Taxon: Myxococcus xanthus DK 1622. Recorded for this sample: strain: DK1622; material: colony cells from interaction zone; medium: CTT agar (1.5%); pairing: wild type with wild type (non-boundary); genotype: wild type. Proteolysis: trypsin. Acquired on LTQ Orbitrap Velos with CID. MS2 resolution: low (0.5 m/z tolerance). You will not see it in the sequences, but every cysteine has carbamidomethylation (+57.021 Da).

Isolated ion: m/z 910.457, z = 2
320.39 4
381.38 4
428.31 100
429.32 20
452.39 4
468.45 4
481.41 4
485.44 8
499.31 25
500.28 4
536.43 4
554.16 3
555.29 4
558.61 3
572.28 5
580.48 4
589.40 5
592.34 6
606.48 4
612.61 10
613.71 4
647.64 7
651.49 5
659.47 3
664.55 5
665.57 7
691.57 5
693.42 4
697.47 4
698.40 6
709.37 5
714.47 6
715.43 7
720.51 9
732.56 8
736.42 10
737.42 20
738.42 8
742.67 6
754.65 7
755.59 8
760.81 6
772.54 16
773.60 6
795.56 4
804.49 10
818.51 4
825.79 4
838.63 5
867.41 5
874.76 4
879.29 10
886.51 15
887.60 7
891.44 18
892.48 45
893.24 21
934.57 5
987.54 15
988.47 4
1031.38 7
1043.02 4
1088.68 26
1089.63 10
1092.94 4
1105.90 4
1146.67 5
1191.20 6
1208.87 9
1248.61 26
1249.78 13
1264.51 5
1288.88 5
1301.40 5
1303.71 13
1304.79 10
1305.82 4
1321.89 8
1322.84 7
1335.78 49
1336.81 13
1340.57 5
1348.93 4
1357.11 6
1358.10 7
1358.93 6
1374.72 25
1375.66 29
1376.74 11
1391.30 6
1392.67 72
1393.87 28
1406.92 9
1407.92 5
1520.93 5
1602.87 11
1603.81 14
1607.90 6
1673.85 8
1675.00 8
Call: VISNASCTTNCLAPIAK (99%)
PTMs: only the fixed ones
Elemental formula: C75H130N22O26S2
Matched intensity: 55%
Protein's organism: Myxococcus xanthus
Peptide ends: one end was not made by the enzyme
Stretches of unproven order: V1-I2, S3-A5, P14-I15
Peak assignments: y4 428.31 | y5 499.31 | y6 612.61 | y7 772.54 | y8 886.51 | y9 987.54 | y10 1088.68 | y11 1248.61 | y12 1335.78 | y15 1607.90 | y15^2 804.49 | b6 572.28 | b7 732.56 | b9 934.57 | b13 1392.67 | b15 1602.87 | b16 1673.85 | y5-H2O 481.41 | b6-NH3 555.29 | b7-H2O 714.47 | b7-NH3 715.43 | b10-NH3 1031.38 | b13-H2O 1374.72 | b13-NH3 1375.66 | y4+i 429.32 | y5+i 500.28 | y6+i 613.71 | y7+i 773.60 | y8+i 887.60 | y9+i 988.47 | y10+i 1089.63 | y11+i 1249.78 | y12+i 1336.81 | b13-NH3+i 1376.74 | b16+i 1675.00